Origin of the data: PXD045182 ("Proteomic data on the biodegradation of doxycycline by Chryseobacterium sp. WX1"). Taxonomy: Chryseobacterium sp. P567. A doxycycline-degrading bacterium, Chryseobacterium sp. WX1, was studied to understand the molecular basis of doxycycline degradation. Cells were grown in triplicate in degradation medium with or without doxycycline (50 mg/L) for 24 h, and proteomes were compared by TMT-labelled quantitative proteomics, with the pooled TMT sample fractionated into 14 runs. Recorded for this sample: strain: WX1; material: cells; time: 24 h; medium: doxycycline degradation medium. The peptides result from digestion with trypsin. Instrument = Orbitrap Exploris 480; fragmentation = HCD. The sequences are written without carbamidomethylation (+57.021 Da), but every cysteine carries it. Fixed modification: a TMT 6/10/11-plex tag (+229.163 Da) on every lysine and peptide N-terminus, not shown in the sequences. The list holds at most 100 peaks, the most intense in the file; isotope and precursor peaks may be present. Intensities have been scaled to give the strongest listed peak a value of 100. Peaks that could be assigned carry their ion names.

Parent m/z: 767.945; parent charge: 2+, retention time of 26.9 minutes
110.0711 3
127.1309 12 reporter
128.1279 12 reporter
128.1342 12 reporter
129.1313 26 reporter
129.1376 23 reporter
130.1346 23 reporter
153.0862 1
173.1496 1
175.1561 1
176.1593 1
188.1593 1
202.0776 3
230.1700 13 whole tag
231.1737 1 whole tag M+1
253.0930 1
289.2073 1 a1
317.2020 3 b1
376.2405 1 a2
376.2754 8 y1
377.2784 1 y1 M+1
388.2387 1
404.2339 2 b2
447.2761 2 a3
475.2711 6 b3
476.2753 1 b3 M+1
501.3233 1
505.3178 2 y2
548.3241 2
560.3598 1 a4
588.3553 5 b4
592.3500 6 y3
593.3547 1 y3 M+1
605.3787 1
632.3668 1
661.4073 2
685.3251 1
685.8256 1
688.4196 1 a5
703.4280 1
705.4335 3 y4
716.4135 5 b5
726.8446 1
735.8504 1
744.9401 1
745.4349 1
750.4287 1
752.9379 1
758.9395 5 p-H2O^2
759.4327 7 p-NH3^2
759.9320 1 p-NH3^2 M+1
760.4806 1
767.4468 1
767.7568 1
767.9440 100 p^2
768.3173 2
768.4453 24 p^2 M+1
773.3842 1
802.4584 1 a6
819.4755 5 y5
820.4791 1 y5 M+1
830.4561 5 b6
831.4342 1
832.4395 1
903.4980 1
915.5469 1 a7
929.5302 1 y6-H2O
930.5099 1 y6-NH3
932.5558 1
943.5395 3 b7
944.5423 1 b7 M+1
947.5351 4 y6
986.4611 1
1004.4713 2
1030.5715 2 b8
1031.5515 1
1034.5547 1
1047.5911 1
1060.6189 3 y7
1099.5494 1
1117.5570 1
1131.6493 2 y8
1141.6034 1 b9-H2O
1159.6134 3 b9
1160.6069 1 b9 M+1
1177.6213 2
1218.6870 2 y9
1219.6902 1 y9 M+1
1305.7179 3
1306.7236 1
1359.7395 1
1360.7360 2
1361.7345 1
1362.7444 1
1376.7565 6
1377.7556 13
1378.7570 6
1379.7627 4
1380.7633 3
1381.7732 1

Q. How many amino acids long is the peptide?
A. Length: 10 residues.

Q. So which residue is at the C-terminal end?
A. Lysine, K.

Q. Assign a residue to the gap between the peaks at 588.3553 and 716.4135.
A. With a residue mass of 128.0586, glutamine (Q) matches the gap of 128.0582.

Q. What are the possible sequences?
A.
* SSALQNLSEK (99%)

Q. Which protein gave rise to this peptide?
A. Trehalase (EU348_06020, A0A411DK96, Chryseobacterium indologenes), residues 313 to 322.

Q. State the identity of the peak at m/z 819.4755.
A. The identity of the m/z 819.4755 peak is y5: the last 5 residues (NLSEK), charge 1+.

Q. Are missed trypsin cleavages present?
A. None were missed.

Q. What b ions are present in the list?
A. b1, b2, b3, b4, b5, b6, b7, b8 and b9.